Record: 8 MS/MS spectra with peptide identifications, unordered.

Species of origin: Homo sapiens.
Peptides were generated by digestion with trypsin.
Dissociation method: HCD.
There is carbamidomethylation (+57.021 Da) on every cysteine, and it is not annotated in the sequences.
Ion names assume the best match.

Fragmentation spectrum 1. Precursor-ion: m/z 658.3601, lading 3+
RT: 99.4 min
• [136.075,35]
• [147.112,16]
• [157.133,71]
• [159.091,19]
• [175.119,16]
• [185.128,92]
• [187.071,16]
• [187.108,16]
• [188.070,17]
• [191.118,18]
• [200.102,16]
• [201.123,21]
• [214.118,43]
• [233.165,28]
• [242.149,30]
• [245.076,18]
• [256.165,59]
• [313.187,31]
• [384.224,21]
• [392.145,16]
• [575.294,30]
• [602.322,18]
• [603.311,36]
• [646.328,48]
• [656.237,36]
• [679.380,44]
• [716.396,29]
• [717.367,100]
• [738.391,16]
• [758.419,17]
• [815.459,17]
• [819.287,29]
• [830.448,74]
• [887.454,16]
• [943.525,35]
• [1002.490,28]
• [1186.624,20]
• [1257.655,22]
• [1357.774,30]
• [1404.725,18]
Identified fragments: {"y1": 147.11, "y5": 575.29, "y6": 646.33, "y7": 717.37, "y8": 830.45, "y9": 943.53, "y11": 1186.62, "y12": 1257.66, "y13": 1404.73, "y14^2": 738.39, "b2": 185.13, "b3": 256.17, "y2-17": 201.12, "a2": 157.13, "internal AD": 187.07, "internal QA": 200.10, "internal LQ": 242.15, "internal ALQ": 313.19, "internal AALQ": 384.22, "imm Y": 136.08}
Peptide call: IAALQAFADQLIAAGHYAK selected as M+1
Confidence in the match: highly likely, 90%
Share of listed intensity explained: 61%
Cleavages seen: 12 of 18
Organism: Homo sapiens
Measured neutral mass: 1972.058 Da (M+1 peak)

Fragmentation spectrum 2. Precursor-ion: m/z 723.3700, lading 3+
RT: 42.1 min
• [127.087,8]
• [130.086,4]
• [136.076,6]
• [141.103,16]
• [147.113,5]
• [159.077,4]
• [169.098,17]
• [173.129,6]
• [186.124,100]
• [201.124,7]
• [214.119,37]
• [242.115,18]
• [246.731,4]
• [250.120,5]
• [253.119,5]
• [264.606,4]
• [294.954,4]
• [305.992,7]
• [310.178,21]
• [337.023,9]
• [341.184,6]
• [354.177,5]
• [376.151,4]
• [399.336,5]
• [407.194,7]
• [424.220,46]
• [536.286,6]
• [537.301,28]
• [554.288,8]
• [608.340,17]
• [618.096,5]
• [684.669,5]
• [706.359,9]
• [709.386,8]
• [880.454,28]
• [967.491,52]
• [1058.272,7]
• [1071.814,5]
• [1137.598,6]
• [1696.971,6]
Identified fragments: {"y1": 147.11, "y2": 310.18, "y3": 424.22, "y4": 537.30, "y5": 608.34, "y6": 709.39, "y8": 880.45, "y9": 967.49, "y11": 1137.60, "b2": 214.12, "y1-17": 130.09, "y3-17": 407.19, "b4-18": 354.18, "b6-18": 554.29, "a2": 186.12, "internal SA": 159.08, "internal TV-28": 173.13, "internal TV": 201.12, "imm Y": 136.08}
Peptide call: NVSATVSIN(+0.98)GSGISGNTAINYK
Confidence in the match: highly likely, 85%
Competing matches: none of these (less likely, 15%)
Precursor error: +5.8 ppm
Share of listed intensity explained: 72%
Cleavages seen: 10 of 21
Organism: Homo sapiens
Measured neutral mass: 2167.088 Da

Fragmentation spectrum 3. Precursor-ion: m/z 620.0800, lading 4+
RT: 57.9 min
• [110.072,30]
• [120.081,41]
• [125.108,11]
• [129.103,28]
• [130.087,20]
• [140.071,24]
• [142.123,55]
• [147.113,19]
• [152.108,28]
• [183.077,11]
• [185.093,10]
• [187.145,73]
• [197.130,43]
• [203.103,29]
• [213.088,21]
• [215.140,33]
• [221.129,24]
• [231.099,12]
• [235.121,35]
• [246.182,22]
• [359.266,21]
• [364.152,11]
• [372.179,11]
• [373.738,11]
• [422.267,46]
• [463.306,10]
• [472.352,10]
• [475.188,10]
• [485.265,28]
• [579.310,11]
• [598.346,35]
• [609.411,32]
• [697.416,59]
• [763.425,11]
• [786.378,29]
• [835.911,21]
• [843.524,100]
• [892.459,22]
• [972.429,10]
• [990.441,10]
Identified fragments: {"y1": 147.11, "y2": 246.18, "y3": 359.27, "y4": 472.35, "y5": 609.41, "y6^2": 373.74, "y7": 843.52, "y7^2": 422.27, "b2": 215.14, "y1-18": 129.10, "y1-17": 130.09, "b2-18": 197.13, "a2": 187.15, "internal TE-28": 203.10, "internal TE-18": 213.09, "internal TE": 231.10, "internal PH": 235.12, "internal TFD": 364.15, "internal PHH": 372.18, "internal HIIV": 463.31, "internal IPHH": 485.27, "internal PHHII": 598.35, "internal PHHIIV": 697.42, "imm H": 110.07, "imm F": 120.08}
Peptide call: LTETFDFVHNVMSIPHHIIVK
Confidence in the match: highly likely, 90%
Precursor error: -1.1 ppm
Share of listed intensity explained: 73%
Cleavages seen: 8 of 20
Organism: Homo sapiens
Measured neutral mass: 2476.291 Da

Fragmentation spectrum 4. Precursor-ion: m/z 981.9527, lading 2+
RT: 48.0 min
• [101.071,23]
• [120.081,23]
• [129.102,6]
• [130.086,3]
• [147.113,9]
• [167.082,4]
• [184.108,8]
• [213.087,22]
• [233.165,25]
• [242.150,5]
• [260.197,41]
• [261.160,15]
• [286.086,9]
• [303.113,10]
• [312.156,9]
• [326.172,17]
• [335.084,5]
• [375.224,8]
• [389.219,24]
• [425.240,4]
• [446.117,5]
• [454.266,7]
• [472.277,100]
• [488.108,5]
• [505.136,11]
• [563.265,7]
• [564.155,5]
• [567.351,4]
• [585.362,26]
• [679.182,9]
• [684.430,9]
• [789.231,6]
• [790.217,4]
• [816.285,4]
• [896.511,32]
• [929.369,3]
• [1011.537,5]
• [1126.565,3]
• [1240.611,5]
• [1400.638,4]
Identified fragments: {"y1": 147.11, "y2": 260.20, "y3": 375.22, "y4": 472.28, "y5": 585.36, "y6": 684.43, "y8": 896.51, "y9": 1011.54, "y10": 1126.57, "y11": 1240.61, "y12": 1400.64, "b4": 563.27, "y1-18": 129.10, "y1-17": 130.09, "y4-18": 454.27, "y5-18": 567.35, "internal DP": 213.09, "internal LQ": 242.15, "internal PDV": 312.16, "internal LPD": 326.17, "internal PDVL": 425.24, "internal CNDD": 505.14, "imm Q": 101.07, "imm F": 120.08}
Peptide call: (+43.01)-FLQMCNDDPDVLPDLK
Confidence in the match: almost certain, 99%
Precursor error: +2.3 ppm
Share of listed intensity explained: 73%
Cleavages seen: 11 of 15
Organism: Homo sapiens
Measured neutral mass: 1961.891 Da

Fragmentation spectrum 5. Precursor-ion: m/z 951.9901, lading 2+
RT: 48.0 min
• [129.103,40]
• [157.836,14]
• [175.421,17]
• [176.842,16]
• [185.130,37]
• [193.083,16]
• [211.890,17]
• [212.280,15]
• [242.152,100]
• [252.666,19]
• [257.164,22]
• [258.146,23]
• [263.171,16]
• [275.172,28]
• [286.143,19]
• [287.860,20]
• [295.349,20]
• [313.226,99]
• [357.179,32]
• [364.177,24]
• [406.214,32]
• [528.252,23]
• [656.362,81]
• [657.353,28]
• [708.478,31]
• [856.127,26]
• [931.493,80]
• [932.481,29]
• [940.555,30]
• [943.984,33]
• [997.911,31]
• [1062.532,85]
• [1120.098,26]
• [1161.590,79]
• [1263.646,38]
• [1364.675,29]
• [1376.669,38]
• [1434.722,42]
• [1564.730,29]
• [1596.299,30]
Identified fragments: {"y2": 275.17, "y3": 406.21, "y5": 656.36, "y7": 931.49, "y8": 1062.53, "y9": 1161.59, "y11": 1376.67, "b2": 185.13, "b3": 242.15, "y1-18": 129.10, "y2-18": 257.16, "y2-17": 258.15, "internal GVE": 286.14, "internal AGVE": 357.18}
Peptide call: LAGVEGNTVMFQHLMQK
Confidence in the match: almost certain, 99%
Precursor error: +8.7 ppm
Share of listed intensity explained: 49%
Cleavages seen: 9 of 16
Measured neutral mass: 1901.966 Da

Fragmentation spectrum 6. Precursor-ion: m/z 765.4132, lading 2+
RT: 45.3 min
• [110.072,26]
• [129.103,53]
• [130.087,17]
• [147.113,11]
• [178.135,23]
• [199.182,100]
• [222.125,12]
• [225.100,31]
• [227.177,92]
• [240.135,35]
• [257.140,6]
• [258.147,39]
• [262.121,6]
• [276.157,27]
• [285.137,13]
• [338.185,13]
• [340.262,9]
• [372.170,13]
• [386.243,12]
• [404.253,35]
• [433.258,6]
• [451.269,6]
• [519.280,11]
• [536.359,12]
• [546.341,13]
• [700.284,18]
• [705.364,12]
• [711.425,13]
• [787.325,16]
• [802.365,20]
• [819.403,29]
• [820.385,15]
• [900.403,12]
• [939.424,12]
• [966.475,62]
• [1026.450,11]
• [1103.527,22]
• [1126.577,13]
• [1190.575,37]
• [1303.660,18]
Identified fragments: {"y1": 147.11, "y2": 276.16, "y3": 404.25, "y4": 519.28, "y5": 705.36, "y6": 819.40, "y7": 966.48, "y8": 1103.53, "y9": 1190.58, "y10": 1303.66, "b2": 227.18, "b3": 340.26, "b6": 711.43, "b9": 1126.58, "y1-18": 129.10, "y1-17": 130.09, "y2-18": 258.15, "y3-18": 386.24, "b5-18": 546.34, "a2": 199.18, "internal SH": 225.10, "internal HF-28": 257.14, "internal FN": 262.12, "internal HF": 285.14, "internal LSH": 338.19, "internal SHF": 372.17, "internal LLSH": 451.27, "imm H": 110.07}
Peptide call: ILLSHFNWDKEK
Confidence in the match: almost certain, 99%
Precursor error: +5.2 ppm
Share of listed intensity explained: 79%
Cleavages seen: 10 of 11
Organism: Homo sapiens
Measured neutral mass: 1528.812 Da

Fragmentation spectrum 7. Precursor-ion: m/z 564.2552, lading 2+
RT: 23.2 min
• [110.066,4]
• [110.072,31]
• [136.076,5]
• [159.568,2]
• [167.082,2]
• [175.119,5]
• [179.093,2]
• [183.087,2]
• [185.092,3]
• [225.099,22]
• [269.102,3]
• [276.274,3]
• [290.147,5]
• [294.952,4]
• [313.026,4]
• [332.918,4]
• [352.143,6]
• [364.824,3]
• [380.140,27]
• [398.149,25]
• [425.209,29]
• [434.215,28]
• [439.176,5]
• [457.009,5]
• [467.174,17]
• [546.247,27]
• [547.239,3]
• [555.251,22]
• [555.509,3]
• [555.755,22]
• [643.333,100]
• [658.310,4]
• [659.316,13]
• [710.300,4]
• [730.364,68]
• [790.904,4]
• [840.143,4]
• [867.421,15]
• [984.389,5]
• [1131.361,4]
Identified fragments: {"y1": 175.12, "y5": 643.33, "y6": 730.36, "y7": 867.42, "y7^2": 434.22, "b3": 398.15, "y7-18^2": 425.21, "b3-18": 380.14, "b4-18": 467.17, "parent-18^2": 555.25, "internal SP-18": 167.08, "internal SP": 185.09, "internal HS": 225.10, "imm H": 110.07, "parent-18^2 isotope": 555.76}
Peptide call: EMHSPGQWR
Confidence in the match: almost certain, 98%
Precursor error: -1.7 ppm
Share of listed intensity explained: 76%
Cleavages seen: 4 of 8
Organism: Homo sapiens
Measured neutral mass: 1126.496 Da

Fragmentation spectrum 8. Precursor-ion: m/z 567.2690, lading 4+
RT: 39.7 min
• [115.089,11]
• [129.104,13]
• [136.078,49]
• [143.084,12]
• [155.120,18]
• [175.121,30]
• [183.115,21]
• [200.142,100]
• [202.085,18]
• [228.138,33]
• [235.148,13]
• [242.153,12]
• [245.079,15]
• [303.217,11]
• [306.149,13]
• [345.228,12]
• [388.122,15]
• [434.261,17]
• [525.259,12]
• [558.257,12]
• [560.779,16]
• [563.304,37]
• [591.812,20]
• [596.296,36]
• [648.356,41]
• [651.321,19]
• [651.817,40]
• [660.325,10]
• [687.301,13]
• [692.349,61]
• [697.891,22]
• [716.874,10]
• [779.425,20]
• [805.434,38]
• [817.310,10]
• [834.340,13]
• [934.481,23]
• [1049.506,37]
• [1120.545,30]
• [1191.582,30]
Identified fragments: {"y1": 175.12, "y2": 303.22, "y3": 434.26, "y4": 563.30, "y5": 692.35, "y6": 805.43, "y7": 934.48, "y8": 1049.51, "y8^2": 525.26, "y9": 1120.55, "y9^2": 560.78, "y10": 1191.58, "y10^2": 596.30, "y11^2": 660.33, "y12^2": 716.87, "b2": 228.14, "b5": 558.26, "b6": 687.30, "b7": 834.34, "y11-18^2": 651.32, "y11-17^2": 651.82, "b7-17": 817.31, "a2": 200.14, "internal AA-28": 115.09, "internal AA": 143.08, "internal SN": 202.09, "internal IQ": 242.15, "internal DE": 245.08}
Peptide call: NLSNEEM(+15.99)IQAADELEEMKR
Confidence in the match: almost certain, 99%
Precursor error: +9.5 ppm
Share of listed intensity explained: 73%
Cleavages seen: 15 of 18
Organism: Homo sapiens
Measured neutral mass: 2265.047 Da